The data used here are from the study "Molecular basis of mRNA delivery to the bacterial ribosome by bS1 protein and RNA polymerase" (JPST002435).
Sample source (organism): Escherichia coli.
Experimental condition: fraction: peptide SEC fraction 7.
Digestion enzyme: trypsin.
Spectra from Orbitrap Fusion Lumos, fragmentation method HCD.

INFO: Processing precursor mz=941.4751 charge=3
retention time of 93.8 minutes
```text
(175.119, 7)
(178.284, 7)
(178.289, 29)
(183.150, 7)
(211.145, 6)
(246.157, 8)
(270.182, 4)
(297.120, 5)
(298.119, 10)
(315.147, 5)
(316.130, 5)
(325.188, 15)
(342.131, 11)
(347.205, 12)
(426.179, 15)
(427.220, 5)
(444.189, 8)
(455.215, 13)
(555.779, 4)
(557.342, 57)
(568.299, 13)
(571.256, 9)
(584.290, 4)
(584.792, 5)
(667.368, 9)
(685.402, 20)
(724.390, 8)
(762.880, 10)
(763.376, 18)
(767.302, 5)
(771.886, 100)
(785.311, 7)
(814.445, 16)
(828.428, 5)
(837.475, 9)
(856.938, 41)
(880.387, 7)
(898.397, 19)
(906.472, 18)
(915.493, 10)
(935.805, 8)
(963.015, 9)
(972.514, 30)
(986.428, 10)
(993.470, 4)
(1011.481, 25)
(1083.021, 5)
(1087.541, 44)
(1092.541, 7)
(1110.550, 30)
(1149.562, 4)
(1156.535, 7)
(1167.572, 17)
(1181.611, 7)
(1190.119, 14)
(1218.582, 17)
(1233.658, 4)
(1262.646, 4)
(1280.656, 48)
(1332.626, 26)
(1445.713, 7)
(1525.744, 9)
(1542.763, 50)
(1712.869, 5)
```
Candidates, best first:
1. EWQPDEIIVGLPLNMDGTEQPLTAR (prob. 99%)
Modified residues: none | Precursor error: +2.8 ppm | Matched intensity: 89% | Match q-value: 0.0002 | Protein: Putative pre-16S rRNA nuclease (yqgF, Q8XCV0) | Residues: 51-75 | Species: Escherichia coli
Peak labels: y1 at 175.119; y2 at 246.157; y3 at 347.205; y5 at 557.342; y6 at 685.402; y7 at 814.445; y8 at 915.493; y9 at 972.514; y10 at 1087.541; y11 at 1218.582; y12 at 1332.626; y13 at 1445.713; y14 at 1542.763; y14++ at 771.886; y15++ at 828.428; y16 at 1712.869; y16++ at 856.938; y17++ at 906.472; y18++ at 963.015; y22++ at 1190.119; b2 at 316.130; b3 at 444.189; b6 at 785.311; b7 at 898.397; b8 at 1011.481; b9 at 1110.550; b10 at 1167.572; b11 at 1280.656; y14-NH3 at 1525.744; y14-H2O++ at 762.880; y14-NH3++ at 763.376; y22-NH3++ at 1181.611; b2-H2O at 298.119; b3-H2O at 426.179; b6-H2O at 767.302; b7-H2O at 880.387; b8-H2O at 993.470; b9-H2O at 1092.541; b10-H2O at 1149.562; b11-H2O at 1262.646; prec-NH3+++ at 935.805; internal LP-CO at 183.150; internal LP at 211.145; internal IVG at 270.182; internal WQ at 315.147; internal PLN at 325.188; internal PDE at 342.131; internal PDEI at 455.215; internal PDEII at 568.299; internal PLNMD at 571.256; internal PDEIIV at 667.368